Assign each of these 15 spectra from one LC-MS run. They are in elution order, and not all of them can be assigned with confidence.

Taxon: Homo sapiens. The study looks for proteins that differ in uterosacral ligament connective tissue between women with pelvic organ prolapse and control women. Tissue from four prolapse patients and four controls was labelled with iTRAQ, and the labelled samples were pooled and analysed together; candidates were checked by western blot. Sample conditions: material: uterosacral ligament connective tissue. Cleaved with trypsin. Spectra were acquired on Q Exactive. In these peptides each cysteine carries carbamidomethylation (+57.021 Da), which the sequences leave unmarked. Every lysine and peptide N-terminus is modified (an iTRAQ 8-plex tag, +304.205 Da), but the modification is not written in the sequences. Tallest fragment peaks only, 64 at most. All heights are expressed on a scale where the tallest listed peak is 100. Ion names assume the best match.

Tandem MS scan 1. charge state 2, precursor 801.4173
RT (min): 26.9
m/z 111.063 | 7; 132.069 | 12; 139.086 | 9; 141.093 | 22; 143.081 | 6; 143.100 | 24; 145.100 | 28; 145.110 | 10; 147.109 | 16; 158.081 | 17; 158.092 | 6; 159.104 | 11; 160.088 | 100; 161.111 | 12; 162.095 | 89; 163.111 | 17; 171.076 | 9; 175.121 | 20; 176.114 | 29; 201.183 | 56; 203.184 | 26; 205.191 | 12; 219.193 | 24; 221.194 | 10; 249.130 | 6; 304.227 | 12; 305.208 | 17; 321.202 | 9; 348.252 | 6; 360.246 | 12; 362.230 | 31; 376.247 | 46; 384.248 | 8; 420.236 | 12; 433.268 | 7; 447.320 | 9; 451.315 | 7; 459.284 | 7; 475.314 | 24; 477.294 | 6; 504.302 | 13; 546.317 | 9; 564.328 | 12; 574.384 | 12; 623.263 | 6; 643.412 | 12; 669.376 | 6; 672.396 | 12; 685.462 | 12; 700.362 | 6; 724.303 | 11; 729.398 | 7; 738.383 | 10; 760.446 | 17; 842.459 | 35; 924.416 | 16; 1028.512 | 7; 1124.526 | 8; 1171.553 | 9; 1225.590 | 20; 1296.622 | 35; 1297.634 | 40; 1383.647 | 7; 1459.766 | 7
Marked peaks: 175.121 is y1 | 623.263 is y6 | 724.303 is y7 | 924.416 is y9 | 1124.526 is y11 | 1225.590 is y12 | 376.247 is b1 | 477.294 is b2 | 564.328 is b3 | 158.092 is y1-NH3 | 459.284 is b2-H2O | 546.317 is b3-H2O | 760.446 is b5-H2O | 348.252 is a1
Candidates, best first:
1. ATSITVTGSGSCR via the M+1 peak | confident
Elemental formula: C57[13C]7H113N20[15N]O24S; Cleavages seen: 7 of 12; Protein match: Dystroglycan 1 (DAG1, Q14118); Position in protein: 702-714; Neutral mass: 1600.820 Da (M+1 peak)

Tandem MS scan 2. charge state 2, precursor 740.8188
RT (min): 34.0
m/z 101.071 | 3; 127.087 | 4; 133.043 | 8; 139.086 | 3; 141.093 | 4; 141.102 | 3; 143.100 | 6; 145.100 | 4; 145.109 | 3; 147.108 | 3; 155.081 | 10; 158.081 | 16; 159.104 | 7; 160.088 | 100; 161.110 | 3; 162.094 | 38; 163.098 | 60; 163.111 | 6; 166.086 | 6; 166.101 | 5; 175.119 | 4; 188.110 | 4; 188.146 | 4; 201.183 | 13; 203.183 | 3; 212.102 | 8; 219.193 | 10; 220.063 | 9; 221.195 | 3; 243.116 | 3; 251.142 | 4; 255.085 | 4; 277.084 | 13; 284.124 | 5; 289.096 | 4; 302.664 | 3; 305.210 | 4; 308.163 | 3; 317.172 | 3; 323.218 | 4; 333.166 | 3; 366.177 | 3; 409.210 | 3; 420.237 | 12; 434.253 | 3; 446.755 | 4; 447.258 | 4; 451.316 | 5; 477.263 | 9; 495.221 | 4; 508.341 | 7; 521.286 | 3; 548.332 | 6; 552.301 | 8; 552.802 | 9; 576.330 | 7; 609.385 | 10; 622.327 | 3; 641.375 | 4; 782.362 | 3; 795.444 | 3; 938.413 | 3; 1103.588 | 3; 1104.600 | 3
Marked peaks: 166.086 is y1 | 420.237 is b1 | 521.286 is b2 | 622.327 is b3 | 782.362 is b4 | 938.413 is b6-H2O | 101.071 is imm Q | 133.043 is imm C(cam) | 305.210 is tag ion
Candidates, best first:
1. DTTCSSCQAF | tentative
Neutral mass: 1479.623 Da

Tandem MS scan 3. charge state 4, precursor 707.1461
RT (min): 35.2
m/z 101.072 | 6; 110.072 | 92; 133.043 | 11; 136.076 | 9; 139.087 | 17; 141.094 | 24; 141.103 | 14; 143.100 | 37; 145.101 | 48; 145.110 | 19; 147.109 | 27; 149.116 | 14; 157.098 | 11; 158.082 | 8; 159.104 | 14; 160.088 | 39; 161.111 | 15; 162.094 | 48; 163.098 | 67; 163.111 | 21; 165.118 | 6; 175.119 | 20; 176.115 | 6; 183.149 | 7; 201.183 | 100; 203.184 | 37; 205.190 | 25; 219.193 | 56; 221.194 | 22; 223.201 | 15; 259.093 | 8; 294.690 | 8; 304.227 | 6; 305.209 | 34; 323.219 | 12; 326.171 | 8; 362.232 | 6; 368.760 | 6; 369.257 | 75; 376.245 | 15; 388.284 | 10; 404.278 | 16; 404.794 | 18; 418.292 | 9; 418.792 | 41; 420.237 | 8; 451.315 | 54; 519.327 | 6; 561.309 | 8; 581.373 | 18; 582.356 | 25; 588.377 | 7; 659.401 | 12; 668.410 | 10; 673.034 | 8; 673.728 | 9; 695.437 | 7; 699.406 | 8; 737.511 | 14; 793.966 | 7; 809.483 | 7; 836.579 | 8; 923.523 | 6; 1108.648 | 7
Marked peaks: 451.315 is y1 | 582.356 is y2 | 695.437 is y3 | 809.483 is y4 | 923.523 is y5 | 737.511 is b1 | 369.257 is b1++ | 836.579 is b2 | 418.792 is b2++ | 581.373 is b5++ | 668.410 is b7++ | 659.401 is b7-H2O++ | 793.966 is b10-H2O++ | 326.171 is int(PLD) | 110.072 is imm H | 133.043 is imm C(cam) | 305.209 is tag ion
Candidates, best first:
1. KVPLDSSPATCHNNIMK via the M+1 peak | confident
Elemental formula: C101[13C]21H206N33[15N]3O35S2; Cleavages seen: 9 of 16; Protein match: von Willebrand factor (VWF, P04275); Position in protein: 1036-1052; Neutral mass: 2824.555 Da (M+1 peak)

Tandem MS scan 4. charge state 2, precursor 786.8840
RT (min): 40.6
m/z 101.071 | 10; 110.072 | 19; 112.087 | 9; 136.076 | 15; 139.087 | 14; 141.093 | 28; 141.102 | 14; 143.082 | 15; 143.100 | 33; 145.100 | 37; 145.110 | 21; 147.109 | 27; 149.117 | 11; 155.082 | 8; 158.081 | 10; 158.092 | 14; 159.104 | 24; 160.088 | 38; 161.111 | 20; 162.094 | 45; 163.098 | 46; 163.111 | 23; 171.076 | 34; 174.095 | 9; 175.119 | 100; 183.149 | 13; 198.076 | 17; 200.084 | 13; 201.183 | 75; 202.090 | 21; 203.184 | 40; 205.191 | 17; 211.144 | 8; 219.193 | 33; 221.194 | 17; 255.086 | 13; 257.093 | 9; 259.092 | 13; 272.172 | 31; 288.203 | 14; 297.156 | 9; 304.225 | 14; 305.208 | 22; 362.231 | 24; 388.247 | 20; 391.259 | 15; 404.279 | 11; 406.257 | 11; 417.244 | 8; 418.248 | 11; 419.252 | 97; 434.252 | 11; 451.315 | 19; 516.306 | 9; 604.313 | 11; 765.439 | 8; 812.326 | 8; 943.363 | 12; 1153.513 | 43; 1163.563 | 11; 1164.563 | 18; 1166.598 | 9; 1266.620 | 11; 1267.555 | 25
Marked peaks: 175.119 is y1 | 812.326 is y6 | 943.363 is y7 | 1153.513 is y9 | 419.252 is b1 | 516.306 is b2 | 158.092 is y1-NH3 | 391.259 is a1 | 101.071 is imm Q | 112.087 is imm R-NH3 | 305.208 is tag ion
Candidates, best first:
1. NPIMSQCFDR via the M+1 peak | confident
Elemental formula: C59[13C]7H106N19[15N]O20S2; Cleavages seen: 5 of 9; Protein match: Unconventional myosin-Ic (MYO1C, O00159); Position in protein: 579-588; Neutral mass: 1571.753 Da (M+1 peak)

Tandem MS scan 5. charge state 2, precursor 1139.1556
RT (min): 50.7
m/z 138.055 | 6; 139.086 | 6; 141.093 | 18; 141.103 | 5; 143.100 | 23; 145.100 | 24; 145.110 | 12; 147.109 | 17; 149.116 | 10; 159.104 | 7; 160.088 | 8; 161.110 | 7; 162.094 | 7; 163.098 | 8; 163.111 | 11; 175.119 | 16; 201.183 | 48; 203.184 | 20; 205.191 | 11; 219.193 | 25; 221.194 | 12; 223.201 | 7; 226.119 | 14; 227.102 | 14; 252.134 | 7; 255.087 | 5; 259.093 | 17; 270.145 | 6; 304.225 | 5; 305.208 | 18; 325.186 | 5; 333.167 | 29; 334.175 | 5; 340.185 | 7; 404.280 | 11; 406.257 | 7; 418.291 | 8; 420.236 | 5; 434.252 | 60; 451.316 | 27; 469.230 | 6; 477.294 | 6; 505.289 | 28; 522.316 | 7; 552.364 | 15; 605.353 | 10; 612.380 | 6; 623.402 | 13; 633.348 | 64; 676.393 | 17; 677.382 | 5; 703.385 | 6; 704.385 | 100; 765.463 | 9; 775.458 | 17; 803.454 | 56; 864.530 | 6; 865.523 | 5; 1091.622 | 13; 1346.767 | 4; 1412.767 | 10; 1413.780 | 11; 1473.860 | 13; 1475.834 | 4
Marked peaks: 451.316 is y1 | 552.364 is y2 | 623.402 is y3 | 865.523 is y5 | 1091.622 is y7 | 434.252 is b1 | 505.289 is b2 | 633.348 is b3 | 704.385 is b4 | 803.454 is b5 | 406.257 is a1 | 477.294 is a2 | 605.353 is a3 | 676.393 is a4 | 775.458 is a5 | 227.102 is int(PE) | 252.134 is int(PAT-H2O) | 270.145 is int(PAT) | 340.185 is int(LPE) | 469.230 is int(PELE)
Candidates, best first:
1. EAQAVPATLPELEATK via the M+1 peak | confident
Elemental formula: C87[13C]14H170N24[15N]2O32; Cleavages seen: 10 of 15; Protein match: Plectin (PLEC, Q15149); Position in protein: 1251-1266; Neutral mass: 2276.297 Da (M+1 peak)

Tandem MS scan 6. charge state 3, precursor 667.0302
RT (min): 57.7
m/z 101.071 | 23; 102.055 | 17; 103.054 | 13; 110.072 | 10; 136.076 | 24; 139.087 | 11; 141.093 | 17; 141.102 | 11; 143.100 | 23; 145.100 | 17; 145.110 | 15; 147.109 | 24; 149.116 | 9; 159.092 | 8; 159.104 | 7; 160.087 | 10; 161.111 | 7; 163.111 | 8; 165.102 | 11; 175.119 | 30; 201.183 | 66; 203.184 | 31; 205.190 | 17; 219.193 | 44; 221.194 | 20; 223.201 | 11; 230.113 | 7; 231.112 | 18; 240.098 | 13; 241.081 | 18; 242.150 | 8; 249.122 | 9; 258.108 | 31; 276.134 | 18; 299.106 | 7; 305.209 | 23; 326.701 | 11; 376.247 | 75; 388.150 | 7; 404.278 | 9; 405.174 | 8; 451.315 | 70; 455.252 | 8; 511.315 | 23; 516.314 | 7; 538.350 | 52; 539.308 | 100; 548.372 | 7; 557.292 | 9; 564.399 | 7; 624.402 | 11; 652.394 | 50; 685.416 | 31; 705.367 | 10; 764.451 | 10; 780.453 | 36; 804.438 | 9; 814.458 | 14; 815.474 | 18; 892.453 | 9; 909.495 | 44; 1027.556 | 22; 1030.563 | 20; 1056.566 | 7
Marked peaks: 451.315 is y1 | 538.350 is y2 | 685.416 is y3 | 814.458 is y4 | 376.247 is b1 | 539.308 is b2 | 652.394 is b3 | 780.453 is b4 | 909.495 is b5 | 1056.566 is b6 | 511.315 is a2 | 624.402 is a3 | 230.113 is int(QE-CO) | 240.098 is int(QE-H2O) | 242.150 is int(IQ) | 258.108 is int(QE) | 276.134 is int(FQ) | 405.174 is int(QEF) | 101.071 is imm Q | 102.055 is imm E | 136.076 is imm Y | 305.209 is tag ion
Candidates, best first:
1. AYIQEFQEFSK via the M+1 peak | confident
Elemental formula: C79[13C]14H140N20[15N]2O26; Cleavages seen: 10 of 10; Protein match: Olfactomedin-like protein 1 (OLFML1, Q6UWY5); Position in protein: 55-65; Neutral mass: 1998.069 Da (M+1 peak)

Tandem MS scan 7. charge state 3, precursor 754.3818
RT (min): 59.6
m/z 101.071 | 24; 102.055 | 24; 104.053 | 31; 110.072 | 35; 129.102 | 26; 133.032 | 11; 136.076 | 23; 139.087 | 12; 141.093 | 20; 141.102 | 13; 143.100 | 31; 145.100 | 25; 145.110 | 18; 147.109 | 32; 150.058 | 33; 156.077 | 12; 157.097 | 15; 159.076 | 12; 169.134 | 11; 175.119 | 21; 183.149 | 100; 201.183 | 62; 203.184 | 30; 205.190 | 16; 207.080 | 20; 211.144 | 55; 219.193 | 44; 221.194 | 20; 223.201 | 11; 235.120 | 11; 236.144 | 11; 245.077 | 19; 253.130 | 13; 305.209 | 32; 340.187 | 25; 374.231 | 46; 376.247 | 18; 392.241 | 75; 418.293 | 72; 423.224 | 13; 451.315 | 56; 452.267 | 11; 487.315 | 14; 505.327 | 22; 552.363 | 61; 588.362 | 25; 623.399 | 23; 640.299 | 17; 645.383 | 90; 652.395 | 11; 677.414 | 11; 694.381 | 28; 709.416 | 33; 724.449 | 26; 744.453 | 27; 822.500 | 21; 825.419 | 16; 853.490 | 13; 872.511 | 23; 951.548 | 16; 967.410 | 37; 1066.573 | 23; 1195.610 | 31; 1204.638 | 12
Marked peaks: 150.058 is y1 | 207.080 is y2 | 392.241 is b1 | 588.362 is b3 | 645.383 is b4 | 744.453 is b5 | 872.511 is b6 | 951.548 is b7-H2O | 101.071 is imm Q | 102.055 is imm E | 104.053 is imm M | 110.072 is imm H | 305.209 is tag ion
Candidates, best first:
1. SPVGVQPILNEHTFCAGM | fairly confident
Elemental formula: C92[13C]7H157N26[15N]O29S2; Cleavages seen: 7 of 17; Protein match: Haptoglobin (HP, P00738); Position in protein: 326-343; Neutral mass: 2260.124 Da

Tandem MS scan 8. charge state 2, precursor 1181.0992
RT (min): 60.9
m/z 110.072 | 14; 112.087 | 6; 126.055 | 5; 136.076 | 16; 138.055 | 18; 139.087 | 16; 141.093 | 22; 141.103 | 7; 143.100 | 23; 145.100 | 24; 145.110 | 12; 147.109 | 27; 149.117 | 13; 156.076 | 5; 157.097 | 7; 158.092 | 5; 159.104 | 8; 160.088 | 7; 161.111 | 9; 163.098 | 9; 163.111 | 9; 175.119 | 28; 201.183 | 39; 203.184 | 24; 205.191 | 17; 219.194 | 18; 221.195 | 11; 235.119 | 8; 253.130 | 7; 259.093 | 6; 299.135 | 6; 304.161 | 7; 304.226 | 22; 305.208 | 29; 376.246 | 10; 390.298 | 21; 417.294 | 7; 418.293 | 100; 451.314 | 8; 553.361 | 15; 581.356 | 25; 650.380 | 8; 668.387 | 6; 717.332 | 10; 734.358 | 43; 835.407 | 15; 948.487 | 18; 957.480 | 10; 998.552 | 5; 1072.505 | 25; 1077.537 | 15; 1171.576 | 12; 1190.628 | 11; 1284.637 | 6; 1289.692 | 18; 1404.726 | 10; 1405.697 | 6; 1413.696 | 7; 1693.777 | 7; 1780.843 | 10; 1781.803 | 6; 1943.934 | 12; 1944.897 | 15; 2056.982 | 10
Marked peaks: 175.119 is y1 | 734.358 is y6 | 835.407 is y7 | 948.487 is y8 | 1077.537 is y9 | 1190.628 is y10 | 1289.692 is y11 | 1404.726 is y12 | 1693.777 is y15 | 1780.843 is y16 | 1943.934 is y17 | 418.293 is b1 | 581.356 is b2 | 668.387 is b3 | 957.480 is b6 | 1072.505 is b7 | 1171.576 is b8 | 1284.637 is b9 | 1413.696 is b10 | 158.092 is y1-NH3 | 717.332 is y6-NH3 | 650.380 is b3-H2O | 390.298 is a1 | 553.361 is a2 | 299.135 is int(PSN) | 112.087 is imm R-NH3 | 136.076 is imm Y
Candidates, best first:
1. LYSSSDDVIELTPSNFNR | confident
Elemental formula: C96[13C]7H161N26[15N]O36; Cleavages seen: 11 of 17; Protein match: Protein disulfide-isomerase A6 (PDIA6, Q15084); Position in protein: 20-37; Neutral mass: 2360.184 Da

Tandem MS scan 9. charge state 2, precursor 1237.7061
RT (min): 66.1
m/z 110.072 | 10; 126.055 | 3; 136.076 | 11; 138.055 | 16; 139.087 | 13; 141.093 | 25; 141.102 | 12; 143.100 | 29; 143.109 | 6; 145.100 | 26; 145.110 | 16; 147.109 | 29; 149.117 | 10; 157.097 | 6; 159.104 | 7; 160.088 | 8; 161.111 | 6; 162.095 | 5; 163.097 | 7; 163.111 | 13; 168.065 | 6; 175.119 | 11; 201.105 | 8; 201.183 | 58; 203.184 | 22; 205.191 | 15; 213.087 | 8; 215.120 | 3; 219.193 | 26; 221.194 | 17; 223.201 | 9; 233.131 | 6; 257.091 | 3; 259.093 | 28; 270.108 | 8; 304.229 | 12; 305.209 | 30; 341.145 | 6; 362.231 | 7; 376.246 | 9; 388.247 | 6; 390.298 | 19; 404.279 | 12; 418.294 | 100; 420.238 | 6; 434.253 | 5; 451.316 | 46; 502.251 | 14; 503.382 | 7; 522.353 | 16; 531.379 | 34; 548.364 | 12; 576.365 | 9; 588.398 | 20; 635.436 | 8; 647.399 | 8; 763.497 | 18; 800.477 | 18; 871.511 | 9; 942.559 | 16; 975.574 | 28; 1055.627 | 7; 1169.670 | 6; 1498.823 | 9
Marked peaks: 451.316 is y1 | 522.353 is y2 | 635.436 is y3 | 763.497 is y5 | 975.574 is y7 | 418.294 is b1 | 531.379 is b2 | 588.398 is b3 | 800.477 is b5 | 871.511 is b6 | 942.559 is b7 | 1055.627 is b8 | 1169.670 is b9 | 1498.823 is b12 | 390.298 is a1 | 503.382 is a2 | 270.108 is int(GPD) | 341.145 is int(GPDA) | 305.209 is tag ion
Candidates, best first:
1. LLGPDAAINLTDPDGALAK via the M+1 peak | confident
Elemental formula: C96[13C]14H185N27[15N]2O34; Cleavages seen: 13 of 18; Protein match: Dynactin subunit 2 (DCTN2, Q13561); Position in protein: 157-175; Neutral mass: 2473.398 Da (M+1 peak)

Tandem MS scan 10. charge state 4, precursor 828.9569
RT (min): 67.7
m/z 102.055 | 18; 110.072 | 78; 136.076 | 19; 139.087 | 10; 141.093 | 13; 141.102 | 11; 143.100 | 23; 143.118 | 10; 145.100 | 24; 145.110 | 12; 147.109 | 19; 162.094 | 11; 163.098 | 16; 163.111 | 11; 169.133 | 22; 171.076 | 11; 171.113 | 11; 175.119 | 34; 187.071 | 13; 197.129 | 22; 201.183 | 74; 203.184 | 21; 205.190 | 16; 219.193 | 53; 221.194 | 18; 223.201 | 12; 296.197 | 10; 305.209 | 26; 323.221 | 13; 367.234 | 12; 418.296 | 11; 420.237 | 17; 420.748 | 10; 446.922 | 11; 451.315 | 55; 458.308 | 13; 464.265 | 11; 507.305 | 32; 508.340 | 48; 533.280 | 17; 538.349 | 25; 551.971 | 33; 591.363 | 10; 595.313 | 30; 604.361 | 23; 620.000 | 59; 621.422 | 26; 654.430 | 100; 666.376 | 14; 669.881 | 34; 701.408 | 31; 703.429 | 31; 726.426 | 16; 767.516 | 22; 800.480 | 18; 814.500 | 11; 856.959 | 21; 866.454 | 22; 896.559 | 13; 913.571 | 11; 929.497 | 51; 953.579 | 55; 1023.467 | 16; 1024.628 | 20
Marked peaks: 175.119 is y1 | 458.308 is y4 | 654.430 is y6 | 767.516 is y7 | 896.559 is y8 | 953.579 is y9 | 1024.628 is y10 | 669.881 is b6++ | 446.922 is b6+++ | 726.426 is b7++ | 551.971 is b9+++ | 929.497 is b11++ | 620.000 is b11+++ | 296.197 is int(PVV) | 367.234 is int(PVVA) | 102.055 is imm E | 110.072 is imm H
Candidates, best first:
1. KTFSHELSDFGLESTAGEIPVVAIR via the M+1 peak | fairly confident
Elemental formula: C135[13C]14H239N37[15N]2O45; Cleavages seen: 11 of 24; Protein match: Protein disulfide-isomerase A3 (PDIA3, P30101); Position in protein: 305-329; Neutral mass: 3311.798 Da (M+1 peak)

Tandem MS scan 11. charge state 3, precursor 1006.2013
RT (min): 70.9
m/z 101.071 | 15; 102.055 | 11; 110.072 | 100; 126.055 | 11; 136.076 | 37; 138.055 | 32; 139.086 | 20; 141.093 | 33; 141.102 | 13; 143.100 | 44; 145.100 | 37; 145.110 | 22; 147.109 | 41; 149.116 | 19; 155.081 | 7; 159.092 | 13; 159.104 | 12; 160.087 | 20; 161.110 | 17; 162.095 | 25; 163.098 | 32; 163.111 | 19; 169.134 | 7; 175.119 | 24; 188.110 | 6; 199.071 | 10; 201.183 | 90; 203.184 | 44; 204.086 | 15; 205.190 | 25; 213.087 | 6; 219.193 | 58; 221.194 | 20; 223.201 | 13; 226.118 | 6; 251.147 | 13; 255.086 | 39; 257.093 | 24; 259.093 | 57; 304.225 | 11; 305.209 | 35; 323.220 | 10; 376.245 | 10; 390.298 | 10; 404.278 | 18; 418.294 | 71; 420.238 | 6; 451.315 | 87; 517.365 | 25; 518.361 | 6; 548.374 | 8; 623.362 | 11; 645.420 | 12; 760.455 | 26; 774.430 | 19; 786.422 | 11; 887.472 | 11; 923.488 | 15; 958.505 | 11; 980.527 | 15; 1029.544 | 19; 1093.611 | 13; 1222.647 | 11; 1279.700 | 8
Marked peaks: 451.315 is y1 | 623.362 is y3 | 786.422 is y4 | 887.472 is y5 | 958.505 is y6 | 1029.544 is y7 | 418.294 is b1 | 517.365 is b2 | 645.420 is b3 | 980.527 is b6 | 1093.611 is b7 | 1222.647 is b8 | 390.298 is a1 | 101.071 is imm Q | 102.055 is imm E | 110.072 is imm H | 136.076 is imm Y | 305.209 is tag ion
Candidates, best first:
1. LVQDYGLESEVAQHLAATYGDK via the M+1 peak | confident
Elemental formula: C120[13C]14H211N33[15N]2O43; Cleavages seen: 12 of 21; Protein match: Glycerol-3-phosphate dehydrogenase, mitochondrial (GPD2, P43304); Position in protein: 483-504; Neutral mass: 3015.582 Da (M+1 peak)

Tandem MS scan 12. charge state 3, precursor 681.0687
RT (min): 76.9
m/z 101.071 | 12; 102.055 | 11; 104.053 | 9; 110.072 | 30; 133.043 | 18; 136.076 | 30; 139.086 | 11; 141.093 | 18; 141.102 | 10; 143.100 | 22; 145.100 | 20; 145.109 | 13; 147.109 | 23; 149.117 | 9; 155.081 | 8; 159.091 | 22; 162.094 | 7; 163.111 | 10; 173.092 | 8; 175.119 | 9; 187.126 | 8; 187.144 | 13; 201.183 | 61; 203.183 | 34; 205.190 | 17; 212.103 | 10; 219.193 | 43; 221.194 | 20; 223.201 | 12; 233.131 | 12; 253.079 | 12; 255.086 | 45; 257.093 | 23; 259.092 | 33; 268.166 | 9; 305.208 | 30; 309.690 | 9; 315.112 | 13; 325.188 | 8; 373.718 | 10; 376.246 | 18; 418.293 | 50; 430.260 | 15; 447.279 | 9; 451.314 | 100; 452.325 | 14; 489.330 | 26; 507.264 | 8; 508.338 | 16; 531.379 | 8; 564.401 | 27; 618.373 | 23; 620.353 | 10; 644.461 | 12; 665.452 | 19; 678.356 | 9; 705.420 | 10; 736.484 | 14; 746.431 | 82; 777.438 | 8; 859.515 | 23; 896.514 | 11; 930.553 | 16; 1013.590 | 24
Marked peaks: 451.314 is y1 | 564.401 is y2 | 665.452 is y3 | 736.484 is y4 | 896.514 is y5 | 418.293 is b1 | 489.330 is b2 | 618.373 is b3 | 746.431 is b4 | 859.515 is b5 | 930.553 is b6 | 1013.590 is b7-H2O | 101.071 is imm Q | 102.055 is imm E | 133.043 is imm C(cam)
Candidates, best first:
1. LAEQIATLCATLK via the M+1 peak | confident
Elemental formula: C76[13C]14H158N22[15N]2O26S; Cleavages seen: 11 of 12; Protein match: Syntaxin-binding protein 1 (STXBP1, P61764); Position in protein: 172-184; Neutral mass: 2040.184 Da (M+1 peak)

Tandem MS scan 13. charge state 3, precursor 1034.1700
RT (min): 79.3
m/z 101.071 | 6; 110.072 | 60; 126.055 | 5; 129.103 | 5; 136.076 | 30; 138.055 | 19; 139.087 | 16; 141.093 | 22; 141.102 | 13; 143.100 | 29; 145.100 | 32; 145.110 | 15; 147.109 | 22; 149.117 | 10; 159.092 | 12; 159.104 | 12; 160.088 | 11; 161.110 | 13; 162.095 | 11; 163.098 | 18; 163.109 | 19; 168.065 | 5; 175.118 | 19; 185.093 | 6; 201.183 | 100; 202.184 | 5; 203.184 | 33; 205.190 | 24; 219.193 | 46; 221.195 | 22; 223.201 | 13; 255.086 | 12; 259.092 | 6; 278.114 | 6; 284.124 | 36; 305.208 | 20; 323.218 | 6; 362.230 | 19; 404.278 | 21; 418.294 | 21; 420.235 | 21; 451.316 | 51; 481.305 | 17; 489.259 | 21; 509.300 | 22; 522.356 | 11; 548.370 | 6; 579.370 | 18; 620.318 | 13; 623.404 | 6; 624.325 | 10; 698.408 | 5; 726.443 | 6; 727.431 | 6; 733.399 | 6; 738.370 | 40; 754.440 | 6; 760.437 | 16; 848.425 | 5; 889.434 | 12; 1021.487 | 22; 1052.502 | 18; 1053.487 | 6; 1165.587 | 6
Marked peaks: 175.118 is y1 | 489.259 is y3 | 889.434 is y6 | 1052.502 is y7 | 1165.587 is y8 | 420.235 is b1 | 624.325 is b3 | 738.370 is b4 | 1021.487 is b7 | 284.124 is int(PAD) | 101.071 is imm Q | 110.072 is imm H | 136.076 is imm Y | 159.092 is imm W
Candidates, best first:
1. DGFNPADVEAGLYGSHLYVWDWQR via the M+1 peak | fairly confident
Elemental formula: C136[13C]7H199N36[15N]O41; Cleavages seen: 9 of 23; Protein match: Methanethiol oxidase (SELENBP1, Q13228); Position in protein: 212-235; Neutral mass: 3099.488 Da (M+1 peak)

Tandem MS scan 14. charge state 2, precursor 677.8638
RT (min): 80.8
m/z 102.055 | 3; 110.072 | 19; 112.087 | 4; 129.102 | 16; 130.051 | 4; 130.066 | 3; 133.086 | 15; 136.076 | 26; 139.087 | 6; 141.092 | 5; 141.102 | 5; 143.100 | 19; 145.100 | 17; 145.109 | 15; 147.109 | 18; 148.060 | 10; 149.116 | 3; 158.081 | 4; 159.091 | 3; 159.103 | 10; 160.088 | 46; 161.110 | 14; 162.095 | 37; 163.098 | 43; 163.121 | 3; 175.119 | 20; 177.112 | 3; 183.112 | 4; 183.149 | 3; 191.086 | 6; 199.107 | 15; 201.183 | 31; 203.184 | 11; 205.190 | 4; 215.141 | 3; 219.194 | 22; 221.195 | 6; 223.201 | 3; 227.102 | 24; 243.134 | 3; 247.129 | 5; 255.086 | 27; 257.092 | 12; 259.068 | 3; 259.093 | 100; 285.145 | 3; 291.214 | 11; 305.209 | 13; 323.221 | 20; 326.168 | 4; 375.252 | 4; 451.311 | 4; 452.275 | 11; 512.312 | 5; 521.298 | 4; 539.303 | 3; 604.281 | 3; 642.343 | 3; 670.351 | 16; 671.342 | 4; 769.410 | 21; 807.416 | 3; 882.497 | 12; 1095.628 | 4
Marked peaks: 148.060 is y1 | 247.129 is y2 | 452.275 is b1 | 539.303 is b2 | 670.351 is b3 | 769.410 is b4 | 882.497 is b5 | 130.051 is y1-H2O | 521.298 is b2-H2O | 642.343 is a3 | 102.055 is imm E | 305.209 is tag ion
Candidates, best first:
1. FSMVLPEVE | fairly confident
Elemental formula: C55[13C]7H99N12[15N]O18S; Cleavages seen: 7 of 8; Protein match: Isochorismatase domain-containing protein 1 (ISOC1, Q96CN7); Position in protein: 185-193; Neutral mass: 1353.713 Da

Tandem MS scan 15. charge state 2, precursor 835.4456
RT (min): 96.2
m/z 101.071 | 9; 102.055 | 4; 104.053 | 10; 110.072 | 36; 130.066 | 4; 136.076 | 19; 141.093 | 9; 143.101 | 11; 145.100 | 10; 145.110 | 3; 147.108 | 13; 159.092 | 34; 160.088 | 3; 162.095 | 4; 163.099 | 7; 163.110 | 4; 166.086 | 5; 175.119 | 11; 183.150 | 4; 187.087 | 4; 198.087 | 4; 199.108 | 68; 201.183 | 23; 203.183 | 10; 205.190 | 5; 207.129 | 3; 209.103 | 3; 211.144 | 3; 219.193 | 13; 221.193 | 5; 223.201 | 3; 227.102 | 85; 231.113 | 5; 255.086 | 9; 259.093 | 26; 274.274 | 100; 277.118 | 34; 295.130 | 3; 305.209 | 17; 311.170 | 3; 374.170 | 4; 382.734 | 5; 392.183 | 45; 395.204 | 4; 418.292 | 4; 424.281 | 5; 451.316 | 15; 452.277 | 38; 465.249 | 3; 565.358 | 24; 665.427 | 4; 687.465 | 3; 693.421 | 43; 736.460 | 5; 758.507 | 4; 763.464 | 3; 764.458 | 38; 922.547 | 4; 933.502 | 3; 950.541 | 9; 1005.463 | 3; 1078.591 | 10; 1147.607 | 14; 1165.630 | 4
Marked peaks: 166.086 is y1 | 295.130 is y2 | 392.183 is y3 | 452.277 is b1 | 565.358 is b2 | 693.421 is b3 | 764.458 is b4 | 950.541 is b5 | 1078.591 is b6 | 1165.630 is b7 | 277.118 is y2-H2O | 374.170 is y3-H2O | 933.502 is b5-NH3 | 1147.607 is b7-H2O | 424.281 is a1 | 665.427 is a3 | 736.460 is a4 | 922.547 is a5 | 101.071 is imm Q | 102.055 is imm E | 159.092 is imm W | 305.209 is tag ion
Candidates, best first:
1. FIQAWQSLPEF | confident
Elemental formula: C74[13C]7H116N17[15N]O20; Cleavages seen: 10 of 10; Neutral mass: 1668.877 Da